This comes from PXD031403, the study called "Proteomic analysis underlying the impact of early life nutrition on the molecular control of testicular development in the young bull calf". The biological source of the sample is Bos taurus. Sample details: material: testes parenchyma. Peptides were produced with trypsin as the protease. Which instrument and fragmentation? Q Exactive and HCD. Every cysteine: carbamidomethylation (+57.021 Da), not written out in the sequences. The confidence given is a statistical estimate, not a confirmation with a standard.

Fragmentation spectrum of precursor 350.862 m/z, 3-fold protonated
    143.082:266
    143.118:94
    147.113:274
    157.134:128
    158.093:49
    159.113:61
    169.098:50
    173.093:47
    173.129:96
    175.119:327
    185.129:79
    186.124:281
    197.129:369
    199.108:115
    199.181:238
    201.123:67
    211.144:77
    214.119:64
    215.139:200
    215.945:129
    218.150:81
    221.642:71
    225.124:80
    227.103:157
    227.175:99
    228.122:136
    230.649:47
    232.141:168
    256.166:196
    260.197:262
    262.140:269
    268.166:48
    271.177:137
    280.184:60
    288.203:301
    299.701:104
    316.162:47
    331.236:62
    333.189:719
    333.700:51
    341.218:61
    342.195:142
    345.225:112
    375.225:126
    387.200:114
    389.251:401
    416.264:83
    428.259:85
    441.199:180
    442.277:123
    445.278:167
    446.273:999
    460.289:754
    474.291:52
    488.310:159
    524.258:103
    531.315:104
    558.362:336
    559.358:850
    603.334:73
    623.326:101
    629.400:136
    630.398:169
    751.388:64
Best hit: VSLQVHPDR
Confidence: highly likely, 90%
Alternative assignments: none
Modifications: none
Chemical formula: C45H75N15O14
Monoisotopic mass: 1049.5618 Da
Bonds covered: 5 of 8
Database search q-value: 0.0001
Taxon: Bos taurus
Precursor neutral mass: 1049.564 Da
Residues the ladder does not order: V1-L3, P7-D8
Peak identities:
175.119,y1
387.200,y3
524.258,y4
623.326,y5
751.388,y6
158.093,y1-NH3
169.098,b2-H2O
159.113,a2